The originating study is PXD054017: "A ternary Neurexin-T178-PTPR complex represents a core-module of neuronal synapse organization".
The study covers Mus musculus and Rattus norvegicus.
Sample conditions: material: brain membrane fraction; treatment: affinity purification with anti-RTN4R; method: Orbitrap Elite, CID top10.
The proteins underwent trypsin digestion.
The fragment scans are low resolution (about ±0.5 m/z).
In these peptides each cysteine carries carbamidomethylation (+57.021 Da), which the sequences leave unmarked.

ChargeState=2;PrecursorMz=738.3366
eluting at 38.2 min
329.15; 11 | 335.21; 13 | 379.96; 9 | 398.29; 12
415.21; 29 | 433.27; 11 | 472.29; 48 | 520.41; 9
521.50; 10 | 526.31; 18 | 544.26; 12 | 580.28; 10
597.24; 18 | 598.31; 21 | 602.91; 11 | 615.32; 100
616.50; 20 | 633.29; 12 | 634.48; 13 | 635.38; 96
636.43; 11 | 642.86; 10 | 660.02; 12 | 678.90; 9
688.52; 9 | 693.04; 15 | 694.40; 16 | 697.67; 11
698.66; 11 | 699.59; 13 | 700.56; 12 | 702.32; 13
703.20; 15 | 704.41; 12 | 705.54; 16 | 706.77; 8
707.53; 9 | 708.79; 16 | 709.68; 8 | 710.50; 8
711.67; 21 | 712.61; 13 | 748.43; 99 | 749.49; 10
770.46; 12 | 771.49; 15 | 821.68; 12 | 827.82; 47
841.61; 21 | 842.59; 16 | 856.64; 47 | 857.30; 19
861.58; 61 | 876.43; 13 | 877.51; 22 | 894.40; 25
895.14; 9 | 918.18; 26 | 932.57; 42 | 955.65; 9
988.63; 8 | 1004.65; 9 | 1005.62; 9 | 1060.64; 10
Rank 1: (+27.99)-ENGSQAILYHCR
Posterior probability: 0.80
Observed mass: 1474.659 Da
Labelled peaks: 329.15 = b3; 335.21 = y2; 398.29 = b4-18; 472.29 = y3; 526.31 = b5-18; 544.26 = b5; 598.31 = b6-17; 602.91 = y10^2; 615.32 = b6; 616.50 = b6 iso1; 635.38 = y4; 636.43 = y4 iso1; 660.02 = y11^2; 748.43 = y5; 749.49 = y5 iso1; 861.58 = y6; 932.57 = y7; 1060.64 = y8